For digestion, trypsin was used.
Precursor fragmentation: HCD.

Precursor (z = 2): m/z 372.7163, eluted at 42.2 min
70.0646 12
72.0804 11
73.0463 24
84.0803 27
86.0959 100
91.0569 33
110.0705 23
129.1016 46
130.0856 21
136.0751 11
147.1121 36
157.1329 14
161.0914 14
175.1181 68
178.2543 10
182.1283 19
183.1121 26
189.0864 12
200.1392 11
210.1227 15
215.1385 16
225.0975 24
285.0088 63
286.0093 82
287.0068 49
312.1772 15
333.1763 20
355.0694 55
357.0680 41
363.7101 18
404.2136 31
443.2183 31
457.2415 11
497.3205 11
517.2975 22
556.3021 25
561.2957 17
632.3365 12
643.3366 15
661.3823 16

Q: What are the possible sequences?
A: QVLAGEK (probable, 95%)

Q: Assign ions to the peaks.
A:
ion	m/z
Imm-V	72.0804
Imm-K-NH3	84.0803
Imm-L/I	86.0959
y1-H2O	129.1016
y1-NH3	130.0856
y1	147.1121
a2	200.1392
b2-H2O	210.1227
y3	333.1763
precursor-H2O 2+	363.7101
y4	404.2136
y5	517.2975